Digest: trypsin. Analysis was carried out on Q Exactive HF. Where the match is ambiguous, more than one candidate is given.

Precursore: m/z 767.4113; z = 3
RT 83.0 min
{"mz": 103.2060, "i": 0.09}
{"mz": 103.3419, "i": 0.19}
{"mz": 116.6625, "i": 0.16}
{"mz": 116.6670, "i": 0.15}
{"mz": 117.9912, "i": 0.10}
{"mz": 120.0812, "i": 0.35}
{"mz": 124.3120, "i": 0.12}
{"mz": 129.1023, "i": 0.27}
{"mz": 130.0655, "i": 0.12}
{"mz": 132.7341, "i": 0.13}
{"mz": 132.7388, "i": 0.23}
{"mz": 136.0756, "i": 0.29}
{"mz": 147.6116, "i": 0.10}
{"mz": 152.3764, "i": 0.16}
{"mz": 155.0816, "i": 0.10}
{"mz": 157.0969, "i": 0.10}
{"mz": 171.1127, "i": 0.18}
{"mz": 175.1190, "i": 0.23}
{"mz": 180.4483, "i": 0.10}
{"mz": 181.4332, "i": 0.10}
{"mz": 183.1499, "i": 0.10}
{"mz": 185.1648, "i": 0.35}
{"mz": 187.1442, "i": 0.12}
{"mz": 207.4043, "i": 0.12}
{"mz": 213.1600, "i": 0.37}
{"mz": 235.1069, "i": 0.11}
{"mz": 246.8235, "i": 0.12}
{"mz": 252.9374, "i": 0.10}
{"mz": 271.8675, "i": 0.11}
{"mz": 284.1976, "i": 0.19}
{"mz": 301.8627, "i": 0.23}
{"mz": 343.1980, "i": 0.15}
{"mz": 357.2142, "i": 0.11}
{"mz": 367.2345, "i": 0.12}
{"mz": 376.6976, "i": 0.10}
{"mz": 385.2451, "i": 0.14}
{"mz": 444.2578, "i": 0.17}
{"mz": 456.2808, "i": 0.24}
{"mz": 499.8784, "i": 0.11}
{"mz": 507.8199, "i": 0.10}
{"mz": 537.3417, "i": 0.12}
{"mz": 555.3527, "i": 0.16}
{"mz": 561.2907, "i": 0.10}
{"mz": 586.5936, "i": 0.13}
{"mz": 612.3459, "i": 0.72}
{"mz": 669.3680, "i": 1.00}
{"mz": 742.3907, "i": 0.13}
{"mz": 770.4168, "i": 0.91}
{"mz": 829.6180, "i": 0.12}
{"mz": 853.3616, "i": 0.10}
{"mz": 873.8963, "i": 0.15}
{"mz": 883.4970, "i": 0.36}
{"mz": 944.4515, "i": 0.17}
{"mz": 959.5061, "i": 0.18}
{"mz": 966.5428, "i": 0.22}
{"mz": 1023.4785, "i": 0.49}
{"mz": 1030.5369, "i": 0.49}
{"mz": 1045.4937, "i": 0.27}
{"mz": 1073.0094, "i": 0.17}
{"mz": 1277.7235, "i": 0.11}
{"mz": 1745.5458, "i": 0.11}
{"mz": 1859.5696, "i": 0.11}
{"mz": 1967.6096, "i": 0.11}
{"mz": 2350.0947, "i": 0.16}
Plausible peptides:
1. IVATAVTSTDPTIM[Oxidation]LTGPAPATR - confident, 99%
PTMs: oxidation on M14
Molecular formula: C99H170N26O34S
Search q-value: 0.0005
Neutral mass: 2299.212 Da
Order not fixed by the main ion series: I1-V2, T7-D10, P11-I13, P18-A19, P20-T22
Fragment assignments: 155.08 [int(GP)]; 171.11 [int(VA)]; 175.12 [y1]; 185.16 [a2]; 213.16 [b2]; 284.20 [b3]; 343.20 [int(VATA)]; 367.23 [b4-H2O]; 385.25 [b4]; 444.26 [y4]; 456.28 [b5]; 537.34 [b6-H2O]; 555.35 [b6]; 612.35 [y6]; 669.37 [y7]; 770.42 [y8]; 883.50 [y9]; 959.51 [b10]; 966.54 [y10-CH4SO]; 1030.54 [y10]; 1277.72 [y13-CH4SO]